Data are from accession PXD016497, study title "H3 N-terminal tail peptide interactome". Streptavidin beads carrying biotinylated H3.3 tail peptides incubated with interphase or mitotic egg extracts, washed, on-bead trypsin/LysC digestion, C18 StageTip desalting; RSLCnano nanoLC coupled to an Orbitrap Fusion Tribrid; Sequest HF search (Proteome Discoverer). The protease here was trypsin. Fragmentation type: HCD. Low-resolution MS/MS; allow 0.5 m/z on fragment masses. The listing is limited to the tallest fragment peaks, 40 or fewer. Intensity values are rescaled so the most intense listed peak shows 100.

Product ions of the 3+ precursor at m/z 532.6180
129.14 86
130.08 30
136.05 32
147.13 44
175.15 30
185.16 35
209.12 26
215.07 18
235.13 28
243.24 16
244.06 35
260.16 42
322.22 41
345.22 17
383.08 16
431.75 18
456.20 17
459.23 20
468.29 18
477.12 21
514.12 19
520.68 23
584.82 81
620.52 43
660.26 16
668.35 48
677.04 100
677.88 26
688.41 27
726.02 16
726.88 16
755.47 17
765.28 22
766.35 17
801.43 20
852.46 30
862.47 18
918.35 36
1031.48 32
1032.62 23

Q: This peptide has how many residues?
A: 14 residues in total.

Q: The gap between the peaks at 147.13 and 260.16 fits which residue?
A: They sit 113.03 apart, and that matches leucine or isoleucine (L/I) (residue mass 113.08).

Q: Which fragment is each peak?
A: y1 (147.13); y2 (260.16); y7 (918.35); y8 (1031.48); y9++ (584.82); y10++ (620.52); y11++ (677.04); y12++ (726.88); b3 (244.06); y1-H2O (129.14); y8 iso1 (1032.62)

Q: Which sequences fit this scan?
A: SGVLAHLEEERDLK
Certainty: very strong

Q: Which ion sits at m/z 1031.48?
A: m/z 1031.48 represents y8, namely the last 8 residues (LEEERDLK), charge 1+.

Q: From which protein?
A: Myosin-9 (myh9.L, O93522), residues 765 to 778 (other genes whose proteins hold it: 2).

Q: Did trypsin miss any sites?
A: 1, after R11.